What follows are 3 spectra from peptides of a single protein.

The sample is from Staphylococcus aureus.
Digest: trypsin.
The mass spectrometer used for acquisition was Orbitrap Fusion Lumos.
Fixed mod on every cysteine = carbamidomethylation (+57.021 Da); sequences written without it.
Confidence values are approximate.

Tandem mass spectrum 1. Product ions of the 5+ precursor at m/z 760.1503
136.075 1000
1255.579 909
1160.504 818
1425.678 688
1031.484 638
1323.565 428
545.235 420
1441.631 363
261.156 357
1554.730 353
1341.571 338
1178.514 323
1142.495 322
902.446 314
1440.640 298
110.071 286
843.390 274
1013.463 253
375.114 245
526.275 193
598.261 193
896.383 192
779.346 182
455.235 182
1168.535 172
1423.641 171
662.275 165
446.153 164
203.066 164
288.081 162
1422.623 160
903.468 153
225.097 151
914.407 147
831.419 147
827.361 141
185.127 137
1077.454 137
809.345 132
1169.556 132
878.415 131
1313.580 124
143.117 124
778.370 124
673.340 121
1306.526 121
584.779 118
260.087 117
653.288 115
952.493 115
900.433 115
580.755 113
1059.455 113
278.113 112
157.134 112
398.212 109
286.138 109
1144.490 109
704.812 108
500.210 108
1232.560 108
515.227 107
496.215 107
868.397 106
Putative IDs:
1. EGYNVVDHYTYVLASDGDLMEGISHEAASFAGHNK: 0.99
Fragment assignments:
* 110.07 = H immonium
* 136.08 = Y immonium
* 157.13 = LA-CO internal
* 185.13 = LA internal
* 203.07 = SD internal
* 225.10 = SH internal
* 260.09 = SDG internal
* 261.16 = y2
* 278.11 = YN internal
* 286.14 = GDL internal
* 288.08 = DGD internal
* 375.11 = SDGD internal
* 398.21 = y3
* 455.24 = y4
* 515.23 = VDHY internal
* 526.28 = y5
* 545.24 = b5-H2O
* 580.76 = b10-H2O++
* 584.78 = y11++
* 662.28 = b11-H2O++
* 673.34 = y6
* 831.42 = y8
* 843.39 = y16++
* 896.38 = b8-H2O
* 902.45 = y9
* 914.41 = b8
* 1013.46 = y10-H2O
* 1031.48 = y10
* 1059.46 = b9-H2O
* 1077.45 = b9
* 1160.50 = b10-H2O
* 1168.54 = y11
* 1178.51 = b10
* 1255.58 = y12
* 1313.58 = a11
* 1323.57 = b11-H2O
* 1341.57 = b11
* 1422.62 = b12-H2O
* 1423.64 = b12-NH3
* 1425.68 = y14
* 1440.64 = b12
* 1441.63 = b12 iso1
* 1554.73 = y15

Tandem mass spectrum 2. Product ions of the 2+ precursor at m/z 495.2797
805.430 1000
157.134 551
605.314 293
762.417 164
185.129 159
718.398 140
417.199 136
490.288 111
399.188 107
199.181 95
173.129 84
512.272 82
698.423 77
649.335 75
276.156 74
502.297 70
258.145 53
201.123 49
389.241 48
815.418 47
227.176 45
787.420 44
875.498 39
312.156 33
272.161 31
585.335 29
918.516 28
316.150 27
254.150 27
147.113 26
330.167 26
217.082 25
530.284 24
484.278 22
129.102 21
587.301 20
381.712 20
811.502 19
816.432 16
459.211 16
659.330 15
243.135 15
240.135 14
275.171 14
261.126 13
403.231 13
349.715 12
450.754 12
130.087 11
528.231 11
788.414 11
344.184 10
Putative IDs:
1. ALSIDTIEK: 0.99
Fragment assignments:
* 129.10 = y1-H2O
* 130.09 = y1-NH3
* 147.11 = y1
* 157.13 = a2
* 173.13 = LS-CO internal
* 185.13 = b2
* 201.12 = LS internal
* 217.08 = DT internal
* 243.14 = IE internal
* 254.15 = b3-H2O
* 258.15 = y2-H2O
* 272.16 = b3
* 276.16 = y2
* 312.16 = IDT-H2O internal
* 316.15 = SID internal
* 330.17 = IDT internal
* 344.18 = TIE internal
* 389.24 = y3
* 417.20 = SIDT internal
* 450.75 = y8-H2O++
* 459.21 = DTIE internal
* 490.29 = y4
* 587.30 = y5-H2O
* 605.31 = y5
* 718.40 = y6
* 787.42 = y7-H2O
* 805.43 = y7
* 918.52 = y8

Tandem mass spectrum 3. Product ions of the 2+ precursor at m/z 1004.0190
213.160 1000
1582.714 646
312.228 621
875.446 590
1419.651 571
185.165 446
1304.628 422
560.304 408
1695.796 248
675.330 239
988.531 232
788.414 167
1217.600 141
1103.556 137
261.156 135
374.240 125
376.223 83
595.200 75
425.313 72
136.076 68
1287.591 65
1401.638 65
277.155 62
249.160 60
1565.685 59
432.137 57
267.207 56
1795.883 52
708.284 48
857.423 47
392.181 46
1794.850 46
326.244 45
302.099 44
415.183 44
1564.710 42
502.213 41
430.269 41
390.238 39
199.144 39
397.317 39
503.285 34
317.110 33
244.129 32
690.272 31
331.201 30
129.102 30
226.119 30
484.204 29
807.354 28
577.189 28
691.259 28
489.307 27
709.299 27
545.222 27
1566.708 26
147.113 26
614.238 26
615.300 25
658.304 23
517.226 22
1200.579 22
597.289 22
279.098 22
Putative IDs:
1. LVVLYDSNDISLDGELNK: 0.99
Fragment assignments:
* 129.10 = y1-H2O
* 136.08 = Y immonium
* 147.11 = y1
* 185.17 = a2
* 199.14 = VV internal
* 213.16 = b2
* 244.13 = y2-NH3
* 249.16 = LY-CO internal
* 261.16 = y2
* 277.16 = LY internal
* 279.10 = YD internal
* 302.10 = DGE internal
* 312.23 = b3
* 317.11 = DSN internal
* 374.24 = y3
* 376.22 = VLY internal
* 392.18 = LYD internal
* 397.32 = a4
* 415.18 = LDGE internal
* 425.31 = b4
* 432.14 = DSND internal
* 503.29 = y4
* 560.30 = y5
* 658.30 = y6-NH3
* 675.33 = y6
* 788.41 = y7
* 875.45 = y8
* 988.53 = y9
* 1103.56 = y10
* 1200.58 = y11-NH3
* 1217.60 = y11
* 1304.63 = y12
* 1401.64 = y13-H2O
* 1419.65 = y13
* 1564.71 = y14-H2O
* 1565.69 = y14-NH3
* 1582.71 = y14
* 1695.80 = y15

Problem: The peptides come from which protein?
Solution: Transketolase (tkt, P66962).

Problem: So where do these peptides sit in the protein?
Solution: ALSIDTIEK (15-23), EGYNVVDHYTYVLASDGDLMEGISHEAASFAGHNK (141-175), LVVLYDSNDISLDGELNK (179-196).

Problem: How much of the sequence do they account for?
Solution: 9% of the sequence (62 out of 662 residues).